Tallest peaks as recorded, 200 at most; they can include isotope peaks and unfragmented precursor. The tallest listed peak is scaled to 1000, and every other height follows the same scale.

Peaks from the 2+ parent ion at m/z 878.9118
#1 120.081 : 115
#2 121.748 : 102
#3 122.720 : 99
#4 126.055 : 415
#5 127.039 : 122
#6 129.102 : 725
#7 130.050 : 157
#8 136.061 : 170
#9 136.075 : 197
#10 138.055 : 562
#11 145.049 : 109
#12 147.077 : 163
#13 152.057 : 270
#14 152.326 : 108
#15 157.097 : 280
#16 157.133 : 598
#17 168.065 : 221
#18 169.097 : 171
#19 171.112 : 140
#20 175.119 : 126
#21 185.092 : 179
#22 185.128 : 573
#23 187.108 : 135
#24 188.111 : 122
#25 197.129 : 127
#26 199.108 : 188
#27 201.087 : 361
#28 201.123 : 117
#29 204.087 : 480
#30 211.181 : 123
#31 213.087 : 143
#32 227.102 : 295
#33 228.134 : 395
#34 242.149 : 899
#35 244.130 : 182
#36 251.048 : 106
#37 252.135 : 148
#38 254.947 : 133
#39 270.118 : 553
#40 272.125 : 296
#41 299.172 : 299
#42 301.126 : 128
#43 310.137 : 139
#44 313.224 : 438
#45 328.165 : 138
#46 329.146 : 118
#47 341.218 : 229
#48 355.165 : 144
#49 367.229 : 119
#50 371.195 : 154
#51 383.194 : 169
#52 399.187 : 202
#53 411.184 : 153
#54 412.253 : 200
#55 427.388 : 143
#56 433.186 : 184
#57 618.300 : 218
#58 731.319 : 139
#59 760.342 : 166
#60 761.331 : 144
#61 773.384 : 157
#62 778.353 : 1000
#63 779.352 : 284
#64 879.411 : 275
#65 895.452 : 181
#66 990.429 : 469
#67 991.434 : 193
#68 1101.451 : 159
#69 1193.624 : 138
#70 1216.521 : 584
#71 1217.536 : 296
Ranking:
1. AIGVAEPEPDPTFYHN [secure]
Molecular formula: C80H113N19O26
Calculated monoisotopic mass: 1755.8104 Da
Backbone bonds with an ion: 9 of 15
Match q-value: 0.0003
Protein: Catalase B (catB, Q92405)
Position in protein: 535-550
Cleavage: one end was not made by the enzyme
Annotation: 270.12 [y2], 433.19 [y3], 778.35 [y6], 990.43 [y8], 1216.52 [y10], 185.13 [b2], 242.15 [b3], 341.22 [b4], 412.25 [b5], 760.34 [y6-18], 761.33 [y6-17], 1101.45 [y9-18], 157.13 [a2], 313.22 [a4], 228.13 [internal-GVA], 310.14 [internal-PDP], 411.18 [internal-PDPT], 120.08 [F immonium], 136.08 [Y immonium], 779.35 [y6 iso1], 991.43 [y8 iso1]

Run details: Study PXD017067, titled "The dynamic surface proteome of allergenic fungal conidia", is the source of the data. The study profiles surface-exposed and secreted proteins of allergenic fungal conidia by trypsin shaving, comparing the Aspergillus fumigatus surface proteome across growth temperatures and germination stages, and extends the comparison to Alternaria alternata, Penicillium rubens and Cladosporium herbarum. Experimental condition: strain: CEA10; material: resting conidia. The digest was prepared with trypsin. Instrument = Q Exactive.